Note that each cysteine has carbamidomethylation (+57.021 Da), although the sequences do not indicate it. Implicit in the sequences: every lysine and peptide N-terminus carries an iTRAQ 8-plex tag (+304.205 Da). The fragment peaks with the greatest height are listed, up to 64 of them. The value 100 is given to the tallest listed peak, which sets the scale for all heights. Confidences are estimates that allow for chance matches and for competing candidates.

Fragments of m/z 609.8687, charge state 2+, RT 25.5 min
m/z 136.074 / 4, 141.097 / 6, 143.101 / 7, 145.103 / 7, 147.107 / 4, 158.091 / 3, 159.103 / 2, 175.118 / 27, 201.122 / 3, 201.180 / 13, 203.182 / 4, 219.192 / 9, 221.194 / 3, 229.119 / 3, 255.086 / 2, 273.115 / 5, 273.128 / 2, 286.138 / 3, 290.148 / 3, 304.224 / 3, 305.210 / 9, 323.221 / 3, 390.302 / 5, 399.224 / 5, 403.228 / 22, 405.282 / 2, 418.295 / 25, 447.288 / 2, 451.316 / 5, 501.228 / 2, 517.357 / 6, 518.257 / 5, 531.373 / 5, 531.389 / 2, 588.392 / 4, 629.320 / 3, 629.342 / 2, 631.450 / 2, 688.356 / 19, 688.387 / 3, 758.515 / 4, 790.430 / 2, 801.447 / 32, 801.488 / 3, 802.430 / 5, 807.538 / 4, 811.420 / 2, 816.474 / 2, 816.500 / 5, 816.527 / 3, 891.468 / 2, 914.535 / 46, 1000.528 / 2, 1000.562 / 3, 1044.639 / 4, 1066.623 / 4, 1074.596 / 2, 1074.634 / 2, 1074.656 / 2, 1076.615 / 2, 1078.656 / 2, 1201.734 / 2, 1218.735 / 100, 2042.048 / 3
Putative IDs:
1. IIGIDIDR [firm, 99%]
PTMs: only the fixed ones; Molecular formula: C47[13C]7H95N14[15N]O16; Calculated mass: 1217.7286 Da; Precursor mass error: -4.8 ppm; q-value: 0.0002; Observed mass: 1217.723 Da; Order taken from the database: none
Marked peaks: [(175.118, "y_1"), (290.148, "y_2"), (403.228, "y_3"), (518.257, "y_4"), (688.356, "y_6"), (801.447, "y_7"), (418.295, "b_1"), (531.373, "b_2"), (588.392, "b_3"), (816.500, "b_5"), (1044.639, "b_7"), (158.091, "y_1-NH3"), (273.115, "y_2-NH3"), (501.228, "y_4-NH3"), (390.302, "a_1"), (1218.735, "prec"), (286.138, "int(GID)"), (399.224, "int(IGID)"), (305.210, "tag ion")]

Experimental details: This one is from Arachis hypogaea. Sample conditions: run type: fraction series; material: shell; extract: high-pH reversed-phase peptide fraction; itraq channels: mixed treatment conditions. Proteolysis: trypsin. Analysis was carried out on TripleTOF 5600.